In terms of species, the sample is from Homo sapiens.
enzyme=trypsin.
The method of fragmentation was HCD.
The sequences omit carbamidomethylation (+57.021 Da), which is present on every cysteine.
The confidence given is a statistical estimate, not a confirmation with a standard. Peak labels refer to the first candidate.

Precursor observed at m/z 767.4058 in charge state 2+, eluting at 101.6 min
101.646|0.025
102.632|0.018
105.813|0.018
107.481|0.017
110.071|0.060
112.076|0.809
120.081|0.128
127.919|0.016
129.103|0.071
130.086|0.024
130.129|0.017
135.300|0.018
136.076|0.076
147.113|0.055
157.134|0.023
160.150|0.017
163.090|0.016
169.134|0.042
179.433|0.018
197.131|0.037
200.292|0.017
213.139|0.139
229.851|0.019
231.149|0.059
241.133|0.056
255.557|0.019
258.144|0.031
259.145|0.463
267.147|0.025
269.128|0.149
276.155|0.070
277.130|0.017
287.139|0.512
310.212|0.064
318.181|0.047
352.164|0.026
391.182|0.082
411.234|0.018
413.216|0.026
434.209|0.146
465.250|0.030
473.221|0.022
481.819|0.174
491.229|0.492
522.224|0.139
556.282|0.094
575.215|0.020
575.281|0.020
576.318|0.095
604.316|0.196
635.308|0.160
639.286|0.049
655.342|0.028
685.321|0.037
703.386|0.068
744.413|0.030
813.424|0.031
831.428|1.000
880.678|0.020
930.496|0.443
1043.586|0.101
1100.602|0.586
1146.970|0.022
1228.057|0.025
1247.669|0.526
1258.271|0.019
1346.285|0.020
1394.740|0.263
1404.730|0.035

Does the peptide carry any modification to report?
Modified: yes (acetylation on the N-terminus).

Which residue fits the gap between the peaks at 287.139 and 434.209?
A gap of 147.070 fits phenylalanine (F), residue mass 147.068.

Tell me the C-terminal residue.
Residue: lysine (K).

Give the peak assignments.
y1 +K 147.113, y2 +E 276.155, y3 +D 391.182, y4 +M 522.224, y5 +L 635.308, y7 +PV 831.428, y8 +V 930.496, y9 +I 1043.586, y10 +G 1100.602, y11 +F 1247.669, y12 +F 1394.740, b2 +(ac)-PF 287.139, b3 +F 434.209, b4 +G 491.229, b5 +I 604.316, b6 +V 703.386, y1-H2O 129.103, y1-NH3 130.086, y2-H2O 258.144, y7-H2O 813.424, b2-H2O 269.128, b4-H2O 473.221, a1 112.076, a2 259.145, a5 576.318, internal VP-CO 169.134, internal VP 197.131, internal IVP 310.212, internal FGI 318.181, internal FFG 352.164, internal FFGI 465.250, internal PVLMD 556.282, internal PVLMDE 685.321, F immonium 120.081

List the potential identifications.
(ac)-PFFGIVPVLMDEK (confidence 99%)

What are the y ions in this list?
y1, y2, y3, y4, y5, y7, y8, y9, y10, y11 and y12.

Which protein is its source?
Acetyl-coenzyme A synthetase 2-like, mitochondrial (ACSS1, Q9NUB1), residues 472 to 484.